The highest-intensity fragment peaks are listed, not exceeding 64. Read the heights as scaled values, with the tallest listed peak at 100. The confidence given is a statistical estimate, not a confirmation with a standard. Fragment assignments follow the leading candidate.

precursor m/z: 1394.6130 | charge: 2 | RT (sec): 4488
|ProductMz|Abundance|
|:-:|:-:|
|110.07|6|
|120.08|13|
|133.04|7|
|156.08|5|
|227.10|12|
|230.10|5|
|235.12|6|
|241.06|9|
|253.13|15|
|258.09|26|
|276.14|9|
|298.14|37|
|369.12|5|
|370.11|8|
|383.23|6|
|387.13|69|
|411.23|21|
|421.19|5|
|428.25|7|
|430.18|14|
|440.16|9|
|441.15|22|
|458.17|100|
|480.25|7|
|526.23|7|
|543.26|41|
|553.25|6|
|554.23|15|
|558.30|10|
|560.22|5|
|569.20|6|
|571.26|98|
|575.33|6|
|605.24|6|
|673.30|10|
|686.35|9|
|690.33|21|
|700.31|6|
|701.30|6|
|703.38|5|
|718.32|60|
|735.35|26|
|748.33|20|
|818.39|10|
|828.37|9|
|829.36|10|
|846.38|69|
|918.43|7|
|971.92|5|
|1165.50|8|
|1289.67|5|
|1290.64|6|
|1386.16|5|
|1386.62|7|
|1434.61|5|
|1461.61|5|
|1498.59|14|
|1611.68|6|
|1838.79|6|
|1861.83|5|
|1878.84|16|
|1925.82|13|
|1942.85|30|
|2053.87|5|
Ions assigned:
110.07	immonium H
120.08	immonium F
133.04	a1
227.10	int PE
230.10	a2
258.09	b2
276.14	int FQ
298.14	int PEA
369.12	b3-H2O
387.13	b3
411.23	int PEAL
430.18	a4
440.16	b4-H2O
458.17	b4
543.26	a5
553.25	b5-H2O
558.30	int PEALF
571.26	b5
686.35	int PEALFQ
690.33	a6
700.31	b6-H2O
718.32	b6
748.33	y6
818.39	a7
828.37	b7-H2O
829.36	b7-NH3
846.38	b7
918.43	y8
971.92	y17++
1165.50	y10
1434.61	y13-CH4SO
1498.59	y13
1611.68	y14
1878.84	y17-CH4SO
1925.82	y17-NH3
1942.85	y17
2053.87	y18-NH3
Likeliest peptide: C[+57.0215]PEALFQPSFLGM[+15.9949]ESC[+57.0215]GIHETTFN
Reliability: 90%
Modified residues: carbamidomethylation on C1, oxidation on M13 and carbamidomethylation on C16 | Molecular formula: C121H178N30O40S3 | Calculated monoisotopic mass: 2787.1979 Da | Precursor mass error: +4.9 ppm | Backbone bonds with an ion: 11 of 23 | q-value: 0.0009 | Measured neutral mass: 2787.211 Da | Termini: one end was not made by the enzyme

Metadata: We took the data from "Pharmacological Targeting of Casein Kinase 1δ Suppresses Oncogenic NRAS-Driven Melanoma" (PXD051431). Organism: Homo sapiens. Sample details: strain: SK-MEL-103; material: cells; treatment: bait: FLAG-S-NRAS Q61R; extract: tandem affinity purification (anti-FLAG then S-protein). Digestion was done with trypsin. Measured on Q Exactive (HCD).